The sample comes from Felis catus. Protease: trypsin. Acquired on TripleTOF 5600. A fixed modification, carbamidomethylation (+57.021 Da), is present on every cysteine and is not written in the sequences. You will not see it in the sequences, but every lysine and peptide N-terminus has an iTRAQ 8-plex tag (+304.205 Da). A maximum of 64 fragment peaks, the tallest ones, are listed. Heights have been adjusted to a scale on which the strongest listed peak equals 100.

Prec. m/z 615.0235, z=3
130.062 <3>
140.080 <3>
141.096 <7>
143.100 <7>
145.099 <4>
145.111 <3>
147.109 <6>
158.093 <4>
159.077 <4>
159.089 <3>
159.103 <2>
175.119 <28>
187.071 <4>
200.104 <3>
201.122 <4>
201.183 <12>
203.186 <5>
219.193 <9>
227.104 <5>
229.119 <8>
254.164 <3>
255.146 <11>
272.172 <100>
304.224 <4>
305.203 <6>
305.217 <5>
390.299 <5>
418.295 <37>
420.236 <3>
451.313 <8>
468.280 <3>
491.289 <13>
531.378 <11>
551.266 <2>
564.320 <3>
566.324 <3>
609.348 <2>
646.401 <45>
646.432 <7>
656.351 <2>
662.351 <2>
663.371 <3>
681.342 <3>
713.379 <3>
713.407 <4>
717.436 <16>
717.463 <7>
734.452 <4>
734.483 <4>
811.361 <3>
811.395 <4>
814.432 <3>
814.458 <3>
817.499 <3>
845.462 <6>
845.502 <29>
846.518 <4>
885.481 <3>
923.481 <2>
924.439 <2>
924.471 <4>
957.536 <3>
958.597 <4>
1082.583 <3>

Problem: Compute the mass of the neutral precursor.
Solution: Using (m/z − 1.00728) × 3, the mass is 1842.049 Da.

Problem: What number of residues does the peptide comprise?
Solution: It contains 15 residues.

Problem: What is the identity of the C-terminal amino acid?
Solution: Arginine (R).

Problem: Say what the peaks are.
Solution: 158.093 y1-NH3, 159.077 int. TG, 175.119 y1, 187.071 int. DA, 200.104 int. AQ, 201.122 int. LD-CO, 229.119 int. LD, 255.146 y2-NH3, 272.172 y2, 390.299 a1, 418.295 b1, 531.378 b2, 609.348 precursor-NH3 3+, 646.401 b3, 713.379 y14 2+, 713.407 y7, 717.436 b4, 814.432 y8, 845.502 b5, 885.481 y9, 958.597 b6

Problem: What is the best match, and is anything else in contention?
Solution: LLDAQLATGGIVDPR
Match probability: 99%

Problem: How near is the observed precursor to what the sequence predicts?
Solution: m/z calculated: 615.0245. Resulting error: -1.7 ppm.

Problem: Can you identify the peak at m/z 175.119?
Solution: m/z 175.119 is y1: the last residue (R), charge 1+.

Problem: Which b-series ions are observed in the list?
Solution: b1, b2, b3, b4, b5 and b6.

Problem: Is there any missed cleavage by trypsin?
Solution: It has none.